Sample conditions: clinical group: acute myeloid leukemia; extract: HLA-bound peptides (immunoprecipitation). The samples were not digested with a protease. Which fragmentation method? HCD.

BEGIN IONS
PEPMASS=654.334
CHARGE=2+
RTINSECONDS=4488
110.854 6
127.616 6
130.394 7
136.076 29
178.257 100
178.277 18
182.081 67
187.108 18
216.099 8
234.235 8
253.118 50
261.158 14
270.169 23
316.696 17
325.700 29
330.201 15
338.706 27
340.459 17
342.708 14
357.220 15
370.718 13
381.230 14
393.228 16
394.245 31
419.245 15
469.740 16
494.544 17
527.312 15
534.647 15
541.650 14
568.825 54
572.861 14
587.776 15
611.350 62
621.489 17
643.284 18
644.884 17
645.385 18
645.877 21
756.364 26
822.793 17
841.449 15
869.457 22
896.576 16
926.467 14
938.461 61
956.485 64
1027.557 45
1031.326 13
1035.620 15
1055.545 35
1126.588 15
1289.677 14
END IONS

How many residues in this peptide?
It contains 11 residues.

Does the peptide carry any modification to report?
Negative.

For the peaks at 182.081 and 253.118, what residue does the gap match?
The match is alanine (A): gap 71.037, residue mass 71.037.

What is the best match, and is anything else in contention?
NEERNLLSVAY
Posterior probability: 0.99
Close rivals: nothing close

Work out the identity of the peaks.
182.081 y1, 253.118 y2, 643.284 b5, 756.364 b6, 869.457 b7, 956.485 b8, 1055.545 b9, 1126.588 b10, 938.461 b8-H2O, 469.740 b8-H2O 2+, 216.099 a2, 841.449 a7, 1027.557 a9, 136.076 imm. Y

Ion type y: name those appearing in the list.
y1 and y2.

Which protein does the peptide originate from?
14-3-3 protein gamma (YWHAG, P61981), residues 39 to 49; the same sequence is also encoded elsewhere (other genes: 3).

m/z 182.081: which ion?
It is y1 at m/z 182.081: the last residue (Y), charge 1+.